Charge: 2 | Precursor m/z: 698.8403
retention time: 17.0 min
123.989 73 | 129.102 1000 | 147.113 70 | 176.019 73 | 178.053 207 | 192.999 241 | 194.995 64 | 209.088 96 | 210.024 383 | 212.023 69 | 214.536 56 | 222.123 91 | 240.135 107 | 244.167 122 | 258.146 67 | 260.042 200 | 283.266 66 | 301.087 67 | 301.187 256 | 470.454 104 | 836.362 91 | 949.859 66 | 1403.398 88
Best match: KEGGDAYEFVGPK
Certainty: probable, 90%
Modifications: none
Molecular formula: C63H93N15O21
Calculated mass: 1395.6670 Da
Precursor error: -0.7 ppm
Explained intensity: 44%
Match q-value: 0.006
Order taken from the database: K1-E2, G3-V10
Interpreted peaks:
- y1-H2O, 129.102
- y1, 147.113
- b2-H2O, 240.135
- y2, 244.167
- b2, 258.146
- y3, 301.187

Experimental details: Species in the dataset: Aeromonas bestiarum and Aeromonas rivuli. Sample conditions: strain: DSM 13956; material: culture supernatant (secretome); medium: M9 minimal medium with amorphous chitin 0.5 g/L. Digestion protease: trypsin. Mass spectrometer Q Exactive HF, fragmentation HCD.